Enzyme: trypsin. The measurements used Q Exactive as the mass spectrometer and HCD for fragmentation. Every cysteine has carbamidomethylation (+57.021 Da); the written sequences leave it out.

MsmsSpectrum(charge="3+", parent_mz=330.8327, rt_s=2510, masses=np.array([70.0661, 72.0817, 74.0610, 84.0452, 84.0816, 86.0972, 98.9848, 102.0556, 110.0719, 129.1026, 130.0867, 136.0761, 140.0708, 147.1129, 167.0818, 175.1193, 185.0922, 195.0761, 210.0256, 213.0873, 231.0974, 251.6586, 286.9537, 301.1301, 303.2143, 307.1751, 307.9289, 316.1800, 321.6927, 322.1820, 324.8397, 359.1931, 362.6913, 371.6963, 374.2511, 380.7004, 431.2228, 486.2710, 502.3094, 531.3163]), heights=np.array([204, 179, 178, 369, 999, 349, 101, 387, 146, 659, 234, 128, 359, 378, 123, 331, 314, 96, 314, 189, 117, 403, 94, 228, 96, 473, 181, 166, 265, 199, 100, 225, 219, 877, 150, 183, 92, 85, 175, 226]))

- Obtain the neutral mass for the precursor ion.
  989.476 Da [(m/z − 1.00728) × 3].

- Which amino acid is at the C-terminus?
  Arginine [R].

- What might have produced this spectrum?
  #1 ETEEGAAKR - 99%

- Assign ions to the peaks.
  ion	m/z
Imm-K-NH3	84.0816
y7-H2O^2+	371.6963
y6-H2O^2+	307.1751
y5^2+	251.6586
a1	102.0556
Imm-E-H2O	84.0452
y1	175.1193
b2-H2O	213.0873
y7^2+	380.7004
Imm-T	74.0610
y5	502.3094
y6^2+	316.1800
y3	374.2511
b2	231.0974
y2	303.2143
y8^2+	431.2228

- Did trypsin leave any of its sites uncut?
  missed=1; after K8.

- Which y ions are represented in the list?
  y1, y2, y3, y5, y6, y7 and y8.

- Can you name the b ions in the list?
  b2.